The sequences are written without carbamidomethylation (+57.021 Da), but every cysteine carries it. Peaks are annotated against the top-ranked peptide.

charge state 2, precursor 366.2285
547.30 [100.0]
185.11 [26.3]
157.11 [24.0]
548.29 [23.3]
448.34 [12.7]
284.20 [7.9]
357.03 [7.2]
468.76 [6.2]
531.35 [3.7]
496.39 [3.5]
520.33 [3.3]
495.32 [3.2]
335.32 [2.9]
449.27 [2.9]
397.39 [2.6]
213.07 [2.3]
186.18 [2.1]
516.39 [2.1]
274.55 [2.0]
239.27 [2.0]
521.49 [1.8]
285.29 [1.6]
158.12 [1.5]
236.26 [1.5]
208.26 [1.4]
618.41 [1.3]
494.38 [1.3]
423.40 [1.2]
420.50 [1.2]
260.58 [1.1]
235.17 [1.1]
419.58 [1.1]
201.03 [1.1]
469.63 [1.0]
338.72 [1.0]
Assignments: y3 = 335.32, y4 = 448.34, y5 = 547.30, b2 = 185.11, b3 = 284.20, b4 = 397.39, a2 = 157.11, y4 iso1 = 449.27, y5 iso1 = 548.29
Proposed sequence: AIVLMGK (prob. 0.90)
Modified residues: none
Formula: C33H62N8O8S
Calculated monoisotopic mass: 730.4411 Da
Precursor error: +1.8 ppm
Bonds covered: 3 of 6
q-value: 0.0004
Measured neutral mass: 730.442 Da

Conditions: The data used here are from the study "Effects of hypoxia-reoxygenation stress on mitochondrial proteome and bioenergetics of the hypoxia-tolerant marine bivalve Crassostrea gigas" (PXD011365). The sample is from Magallana gigas. Experimental condition: material: gill mitochondria; extract: phosphoprotein-enriched mitochondrial proteins. The peptides result from digestion with trypsin. MS2 resolution: low (0.5 m/z tolerance).